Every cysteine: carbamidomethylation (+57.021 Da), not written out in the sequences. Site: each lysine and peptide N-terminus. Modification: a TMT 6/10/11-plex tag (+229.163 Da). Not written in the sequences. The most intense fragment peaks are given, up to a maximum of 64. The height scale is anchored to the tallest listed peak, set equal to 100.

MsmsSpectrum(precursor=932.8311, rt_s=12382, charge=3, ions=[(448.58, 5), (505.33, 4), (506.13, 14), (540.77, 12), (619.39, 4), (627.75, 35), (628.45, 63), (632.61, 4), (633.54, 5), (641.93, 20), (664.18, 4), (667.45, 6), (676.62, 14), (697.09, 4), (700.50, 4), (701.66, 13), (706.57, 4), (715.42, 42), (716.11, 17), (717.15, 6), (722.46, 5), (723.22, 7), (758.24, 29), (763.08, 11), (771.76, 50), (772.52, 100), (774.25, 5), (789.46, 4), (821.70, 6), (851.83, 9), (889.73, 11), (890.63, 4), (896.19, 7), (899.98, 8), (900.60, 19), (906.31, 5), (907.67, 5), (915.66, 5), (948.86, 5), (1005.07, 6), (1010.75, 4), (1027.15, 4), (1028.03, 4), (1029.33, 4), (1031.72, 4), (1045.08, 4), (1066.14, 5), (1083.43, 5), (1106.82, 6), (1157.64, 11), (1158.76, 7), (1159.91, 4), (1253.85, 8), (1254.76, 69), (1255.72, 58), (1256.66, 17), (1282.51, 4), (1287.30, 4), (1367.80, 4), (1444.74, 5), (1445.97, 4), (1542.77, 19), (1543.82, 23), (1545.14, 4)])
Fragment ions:
- 1157.64: y8
- 1254.76: y9
- 627.75: y9++
- 1367.80: y10
- 758.24: y11++
- 505.33: b6++
- 540.77: b7++
- 1282.51: b9
- 641.93: b9++
- 715.42: b10++
- 1542.77: b11
- 851.83: b18+++
- 1444.74: b11-H3PO4
- 723.22: b11-H3PO4++
- 763.08: b11-H2O++
- 771.76: b11++ or b12-H3PO4++
- 900.60: parent-H3PO4+++
- 1158.76: y8 isotope
- 1255.72: y9 isotope
Assignment: RDS(ph)LDLASDFLPPIKETDLL
P(correct): 85%
Competing matches: RDSLDLAS(ph)DFLPPIKETDLL, 5%
The fragments leave the site open.
Theoretical neutral mass: 2795.4764 Da; Mass error: -1.8 ppm; Cleavages seen: 7 of 19; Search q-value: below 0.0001; Source protein: Aquaporin-4 (Aqp4, A0A5F8MQ17); Position in protein: 311-330; Neutral mass: 2795.471 Da; Order not shown by the fragments: R1-L6, S8-D9, P13-D18

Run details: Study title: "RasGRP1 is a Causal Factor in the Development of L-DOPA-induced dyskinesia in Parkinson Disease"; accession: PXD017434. Sample species: Mus musculus. Sample details: material: striatum; treatment: L-DOPA; extract: phosphopeptide enrichment (Fe-NTA). Digestion enzyme: trypsin. The spectra come from Orbitrap Fusion, and fragmentation was by CID. Fragment m/z values are accurate only to about 0.5.